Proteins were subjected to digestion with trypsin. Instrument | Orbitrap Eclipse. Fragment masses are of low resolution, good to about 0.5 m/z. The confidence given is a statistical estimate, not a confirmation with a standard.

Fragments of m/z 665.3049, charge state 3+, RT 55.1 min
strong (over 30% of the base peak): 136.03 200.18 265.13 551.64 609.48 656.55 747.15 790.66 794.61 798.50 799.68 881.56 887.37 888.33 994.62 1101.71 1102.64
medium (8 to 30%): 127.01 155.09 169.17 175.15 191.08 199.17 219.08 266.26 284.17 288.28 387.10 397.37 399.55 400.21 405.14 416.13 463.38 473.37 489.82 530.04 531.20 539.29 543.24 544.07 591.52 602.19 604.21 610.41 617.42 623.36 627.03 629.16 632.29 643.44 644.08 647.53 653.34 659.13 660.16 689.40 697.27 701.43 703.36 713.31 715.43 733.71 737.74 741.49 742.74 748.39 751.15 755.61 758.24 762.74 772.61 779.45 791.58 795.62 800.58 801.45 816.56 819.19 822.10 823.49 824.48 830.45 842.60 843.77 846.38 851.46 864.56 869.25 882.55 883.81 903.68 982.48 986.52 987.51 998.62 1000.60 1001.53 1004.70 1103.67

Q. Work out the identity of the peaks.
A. y2 (284.17) | y3 (397.37) | y5 (609.48) | y7 (824.48) | y8 (881.56) | y9 (994.62) | b3 (405.14) | b7 (887.37) | b5-H2O (697.27) | b8-H2O (982.48) | b14-H2O++ (790.66) | immonium Y (136.03) | y5 iso1 (610.41) | y8 iso1 (882.55)

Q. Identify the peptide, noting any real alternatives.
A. C[Carbamidomethyl]EDM[Oxidation]YTALIGSQPDIHK (very strong, 99%)

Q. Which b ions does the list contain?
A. b3 and b7.

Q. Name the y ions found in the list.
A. y2, y3, y5, y7, y8 and y9.

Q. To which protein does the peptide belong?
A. Rhoptry neck protein RON3 (RON3, S8EX30), residues 1796 to 1812.